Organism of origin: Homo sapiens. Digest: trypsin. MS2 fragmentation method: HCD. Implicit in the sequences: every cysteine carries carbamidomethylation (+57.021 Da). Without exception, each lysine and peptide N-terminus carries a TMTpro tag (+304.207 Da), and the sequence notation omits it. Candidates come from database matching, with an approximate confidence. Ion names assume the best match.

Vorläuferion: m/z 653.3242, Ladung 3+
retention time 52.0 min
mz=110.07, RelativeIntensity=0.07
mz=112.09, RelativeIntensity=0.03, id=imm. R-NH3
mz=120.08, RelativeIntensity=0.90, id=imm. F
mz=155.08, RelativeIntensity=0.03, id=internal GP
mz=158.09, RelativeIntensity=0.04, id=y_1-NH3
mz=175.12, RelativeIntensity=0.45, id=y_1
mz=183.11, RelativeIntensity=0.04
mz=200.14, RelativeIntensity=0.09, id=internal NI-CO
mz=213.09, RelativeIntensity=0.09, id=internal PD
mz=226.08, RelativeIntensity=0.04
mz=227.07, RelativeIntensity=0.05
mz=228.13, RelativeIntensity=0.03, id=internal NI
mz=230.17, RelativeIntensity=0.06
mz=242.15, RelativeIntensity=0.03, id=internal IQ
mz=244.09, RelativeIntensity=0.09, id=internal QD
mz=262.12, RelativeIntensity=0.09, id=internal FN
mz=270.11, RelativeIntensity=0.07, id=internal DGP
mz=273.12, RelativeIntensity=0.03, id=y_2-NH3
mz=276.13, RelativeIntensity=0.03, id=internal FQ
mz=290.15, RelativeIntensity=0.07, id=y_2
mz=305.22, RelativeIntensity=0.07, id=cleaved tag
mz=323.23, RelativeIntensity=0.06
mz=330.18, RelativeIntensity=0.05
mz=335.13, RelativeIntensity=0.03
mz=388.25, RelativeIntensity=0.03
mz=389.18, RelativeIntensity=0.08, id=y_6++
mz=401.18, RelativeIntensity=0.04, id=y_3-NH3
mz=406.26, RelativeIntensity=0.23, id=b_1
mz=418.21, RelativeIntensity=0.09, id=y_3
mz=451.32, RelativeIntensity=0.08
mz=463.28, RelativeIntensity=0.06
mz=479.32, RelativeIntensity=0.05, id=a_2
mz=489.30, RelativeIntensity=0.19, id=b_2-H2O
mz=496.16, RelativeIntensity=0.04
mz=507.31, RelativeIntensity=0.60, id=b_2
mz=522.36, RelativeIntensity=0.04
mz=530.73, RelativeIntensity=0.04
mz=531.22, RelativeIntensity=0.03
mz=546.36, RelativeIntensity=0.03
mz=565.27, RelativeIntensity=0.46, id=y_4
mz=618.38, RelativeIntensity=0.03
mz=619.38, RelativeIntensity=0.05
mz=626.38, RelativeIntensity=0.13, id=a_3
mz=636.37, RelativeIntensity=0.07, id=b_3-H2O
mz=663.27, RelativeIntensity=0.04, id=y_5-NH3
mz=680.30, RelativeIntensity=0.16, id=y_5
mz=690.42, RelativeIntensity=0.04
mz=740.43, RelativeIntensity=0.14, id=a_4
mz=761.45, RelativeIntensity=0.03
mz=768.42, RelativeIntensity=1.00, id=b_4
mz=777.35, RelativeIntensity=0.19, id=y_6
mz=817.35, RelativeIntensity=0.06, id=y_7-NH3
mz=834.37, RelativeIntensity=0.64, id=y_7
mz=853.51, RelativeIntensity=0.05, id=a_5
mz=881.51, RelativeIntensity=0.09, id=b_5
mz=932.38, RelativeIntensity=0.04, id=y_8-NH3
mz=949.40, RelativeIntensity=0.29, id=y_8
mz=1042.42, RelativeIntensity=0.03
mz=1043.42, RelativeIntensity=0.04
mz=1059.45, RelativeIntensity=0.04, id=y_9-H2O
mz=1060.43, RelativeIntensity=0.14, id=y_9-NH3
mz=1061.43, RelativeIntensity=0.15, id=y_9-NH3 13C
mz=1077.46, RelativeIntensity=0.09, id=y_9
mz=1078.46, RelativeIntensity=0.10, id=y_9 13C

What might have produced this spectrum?
TTFNIQDGPDFQDR - 99%

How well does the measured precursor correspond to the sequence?
The calculated m/z comes out at 653.3240, for an error of +0.3 ppm.